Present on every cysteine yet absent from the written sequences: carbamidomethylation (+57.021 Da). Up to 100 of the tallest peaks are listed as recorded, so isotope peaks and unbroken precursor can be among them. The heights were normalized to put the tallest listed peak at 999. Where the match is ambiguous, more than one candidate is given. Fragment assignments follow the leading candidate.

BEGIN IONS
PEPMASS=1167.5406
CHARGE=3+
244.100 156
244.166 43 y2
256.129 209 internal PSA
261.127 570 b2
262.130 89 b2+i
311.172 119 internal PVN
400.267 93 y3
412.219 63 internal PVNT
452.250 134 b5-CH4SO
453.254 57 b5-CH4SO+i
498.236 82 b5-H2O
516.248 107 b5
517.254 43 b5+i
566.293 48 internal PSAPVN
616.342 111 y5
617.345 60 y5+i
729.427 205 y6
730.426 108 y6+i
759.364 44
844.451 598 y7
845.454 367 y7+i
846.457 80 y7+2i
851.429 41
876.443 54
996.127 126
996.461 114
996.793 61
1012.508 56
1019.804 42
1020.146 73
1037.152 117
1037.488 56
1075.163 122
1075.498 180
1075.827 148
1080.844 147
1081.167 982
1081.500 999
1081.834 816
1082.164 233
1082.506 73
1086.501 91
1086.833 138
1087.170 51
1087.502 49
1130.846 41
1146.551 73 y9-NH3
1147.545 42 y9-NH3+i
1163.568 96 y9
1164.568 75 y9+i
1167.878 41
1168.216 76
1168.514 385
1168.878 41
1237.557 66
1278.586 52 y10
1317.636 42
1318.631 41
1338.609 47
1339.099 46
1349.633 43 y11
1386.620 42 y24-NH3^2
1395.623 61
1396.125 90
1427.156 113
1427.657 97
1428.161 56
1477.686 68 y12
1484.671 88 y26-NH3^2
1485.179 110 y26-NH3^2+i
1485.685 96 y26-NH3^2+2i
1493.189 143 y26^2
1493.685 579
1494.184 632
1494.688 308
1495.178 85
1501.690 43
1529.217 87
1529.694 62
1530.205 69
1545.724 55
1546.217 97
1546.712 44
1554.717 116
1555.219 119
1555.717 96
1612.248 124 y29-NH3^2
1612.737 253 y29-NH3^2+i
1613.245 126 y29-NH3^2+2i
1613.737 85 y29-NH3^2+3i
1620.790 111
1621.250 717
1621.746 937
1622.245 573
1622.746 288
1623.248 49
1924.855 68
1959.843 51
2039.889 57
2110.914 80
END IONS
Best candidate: LM[Oxidation]PSAPVNTTTYVADTESEQADTW[Dioxidation]DLSERPK
Conf.: 0.90
Modified residues: oxidation on M2 and dioxidation on W24
Molecular formula: C148H230N38O58S
Intensity explained: 29%
Cleavages seen: 11 of 30
Protein: Nibrin (NBN, O60934)
Residues: 352-382
Neutral mass: 3499.600 Da
Order taken from the database: L1-M2, P3-A5, P6-E19, T23-W24, S27-E28, P30-K31

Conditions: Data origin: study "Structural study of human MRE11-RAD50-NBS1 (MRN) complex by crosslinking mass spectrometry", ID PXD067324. The origin of the sample is Homo sapiens. Sample details: material: purified recombinant MRN complex with ATM and DNA; strain: Expi293F (expression host); treatment: BS3 crosslinking with 80 bp dsDNA, ATP and ATM; extract: in-gel trypsin digest. Protease for the digest: trypsin. Mass spectrometer: Orbitrap Exploris 480. Fragment m/z values are singly charged equivalents where a charge could be assigned, and as recorded otherwise.